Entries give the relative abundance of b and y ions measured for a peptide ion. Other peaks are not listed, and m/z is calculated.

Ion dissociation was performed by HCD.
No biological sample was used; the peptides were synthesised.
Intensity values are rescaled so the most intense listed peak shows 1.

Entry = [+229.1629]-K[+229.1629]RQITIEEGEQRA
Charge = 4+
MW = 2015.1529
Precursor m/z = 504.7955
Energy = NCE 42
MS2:
246.156 / 0.16 (y2)
248.515 / 0.12 (b2(3+))
291.201 / 0.27 (b3(3+))
294.218 / 0.06 (b1(2+))
328.895 / 0.16 (b4(3+))
362.578 / 0.68 (b5(3+))
372.268 / 0.31 (b2(2+))
374.215 / 1.00 (y3)
400.273 / 0.26 (b6(3+))
436.298 / 0.16 (b3(2+))
443.287 / 0.50 (b7(3+))
486.301 / 0.15 (b8(3+))
492.840 / 0.21 (b4(2+))
503.257 / 0.16 (y4)
505.308 / 0.22 (b9(3+))
543.363 / 0.70 (b5(2+))
548.322 / 0.04 (b10(3+))
560.279 / 0.93 (y5)
599.905 / 0.19 (b6(2+))
664.427 / 0.27 (b7(2+))
689.321 / 0.46 (y6)
728.948 / 0.09 (b8(2+))
757.459 / 0.11 (b9(2+))
818.364 / 0.29 (y7)
821.980 / 0.03 (b10(2+))
931.448 / 0.07 (y8)
1032.496 / 0.02 (y9)
END

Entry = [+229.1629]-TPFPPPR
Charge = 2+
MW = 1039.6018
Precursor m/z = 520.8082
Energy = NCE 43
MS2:
175.119 / 0.21 (y1)
233.642 / 0.04 (y4(2+))
272.172 / 0.10 (y2)
331.218 / 0.54 (b1)
369.224 / 0.14 (y3)
428.271 / 0.04 (b2)
466.277 / 0.55 (y4)
575.339 / 1.00 (b3)
613.346 / 0.06 (y5)
672.392 / 0.02 (b4)
710.398 / 0.52 (y6)
END

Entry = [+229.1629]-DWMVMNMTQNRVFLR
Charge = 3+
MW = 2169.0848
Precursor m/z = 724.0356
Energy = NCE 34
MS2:
175.119 / 1.00 (y1)
345.197 / 0.40 (b1)
662.317 / 0.40 (b3)
761.385 / 0.60 (b4)
913.455 / 0.40 (y14(2+))
941.952 / 0.20 (b13(2+))
998.494 / 0.20 (b14(2+))
1006.469 / 0.20 (b6)
END

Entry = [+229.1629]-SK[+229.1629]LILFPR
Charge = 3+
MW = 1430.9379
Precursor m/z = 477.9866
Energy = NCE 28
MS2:
175.119 / 0.29 (y1)
272.172 / 0.10 (y2)
317.202 / 0.04 (b1)
337.734 / 0.29 (b2(2+))
394.276 / 0.41 (b3(2+))
419.240 / 0.06 (y3)
450.818 / 0.71 (b4(2+))
507.360 / 1.00 (b5(2+))
532.324 / 0.12 (y4)
558.379 / 0.06 (y7(2+))
580.894 / 0.82 (b6(2+))
629.420 / 0.08 (b7(2+))
645.408 / 0.06 (y5)
758.492 / 0.08 (y6)
END

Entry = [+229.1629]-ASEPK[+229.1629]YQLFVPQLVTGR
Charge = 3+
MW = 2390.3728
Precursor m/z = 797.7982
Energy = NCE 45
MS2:
175.119 / 0.54 (y1)
232.140 / 0.17 (y2)
301.207 / 0.44 (b1)
333.188 / 0.19 (y3)
388.239 / 0.40 (b2)
432.257 / 0.16 (y4)
435.264 / 0.02 (y8(2+))
486.300 / 0.37 (b5(2+))
517.282 / 0.73 (b3)
545.341 / 0.16 (y5)
567.832 / 0.32 (b6(2+))
614.335 / 0.09 (b4)
629.369 / 0.01 (y11(2+))
631.861 / 1.00 (b7(2+))
673.399 / 0.10 (y6)
688.403 / 0.54 (b8(2+))
761.937 / 0.37 (b9(2+))
770.452 / 0.84 (y7)
811.471 / 0.09 (b10(2+))
869.520 / 0.20 (y8)
938.056 / 0.04 (y14(2+))
971.593 / 0.04 (b5)
1016.589 / 0.23 (y9)
1129.673 / 0.16 (y10)
1134.656 / 0.03 (b6)
1257.731 / 0.11 (y11)
1262.714 / 0.05 (b7)
1375.799 / 0.02 (b8)
1420.795 / 0.11 (y12)
1718.988 / 0.05 (b11)
END

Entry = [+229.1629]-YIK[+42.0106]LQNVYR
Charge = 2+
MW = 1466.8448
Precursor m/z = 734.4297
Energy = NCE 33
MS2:
175.119 / 1.00 (y1)
338.182 / 0.13 (y2)
393.234 / 0.99 (b1)
437.251 / 0.09 (y3)
506.318 / 0.37 (b2)
516.308 / 0.02 (b6(2+))
551.294 / 0.08 (y4)
676.423 / 0.45 (b3)
679.352 / 0.08 (y5)
789.507 / 0.23 (b4)
792.436 / 0.09 (y6)
917.566 / 0.08 (b5)
962.542 / 0.10 (y7)
1031.609 / 0.07 (b6)
1075.626 / 0.06 (y8)
END

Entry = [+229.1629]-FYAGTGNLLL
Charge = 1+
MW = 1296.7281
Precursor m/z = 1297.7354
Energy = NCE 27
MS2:
377.239 / 0.17 (b1)
540.302 / 0.23 (b2)
611.339 / 0.45 (b3)
668.361 / 0.17 (b4)
687.404 / 0.04 (y7)
758.441 / 0.03 (y8)
769.408 / 0.27 (b5)
826.430 / 0.15 (b6)
921.504 / 0.05 (y9)
940.473 / 0.54 (b7)
1053.557 / 0.87 (b8)
1166.641 / 1.00 (b9)
END